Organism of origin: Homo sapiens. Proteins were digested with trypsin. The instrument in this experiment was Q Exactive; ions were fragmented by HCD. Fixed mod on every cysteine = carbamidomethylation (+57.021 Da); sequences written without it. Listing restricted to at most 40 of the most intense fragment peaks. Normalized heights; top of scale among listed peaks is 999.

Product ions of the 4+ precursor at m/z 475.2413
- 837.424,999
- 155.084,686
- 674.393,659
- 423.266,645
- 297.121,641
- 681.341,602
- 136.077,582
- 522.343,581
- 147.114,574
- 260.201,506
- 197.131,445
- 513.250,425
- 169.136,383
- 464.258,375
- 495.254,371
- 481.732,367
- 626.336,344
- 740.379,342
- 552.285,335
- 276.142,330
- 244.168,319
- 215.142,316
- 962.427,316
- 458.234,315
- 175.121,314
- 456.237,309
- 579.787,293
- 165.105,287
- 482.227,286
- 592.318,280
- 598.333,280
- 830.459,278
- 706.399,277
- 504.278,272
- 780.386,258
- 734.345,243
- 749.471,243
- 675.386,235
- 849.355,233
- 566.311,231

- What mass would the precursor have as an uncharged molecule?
  Taking the proton mass 1.00728 off the m/z and then multiplying by 4 gives 1896.936 Da.

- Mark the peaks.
  136.077 [immonium Y], 175.121 [y1], 456.237 [y4], 481.732 [y8++], 513.250 [b5], 579.787 [y10++], 626.336 [b6], 734.345 [y6], 740.379 [b7], 837.424 [b8], 849.355 [y7], 962.427 [y8]

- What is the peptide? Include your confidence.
  DRGPSLNPVLDYDHGSR - 99%

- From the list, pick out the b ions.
  b5, b6, b7 and b8.

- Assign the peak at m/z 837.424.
  m/z 837.424 represents b8, namely the first 8 residues (DRGPSLNP), charge 1+.

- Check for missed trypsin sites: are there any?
  The enzyme failed to cut after R2, giving a count of 1.

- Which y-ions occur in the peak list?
  y1, y4, y6, y7, y8 and y10.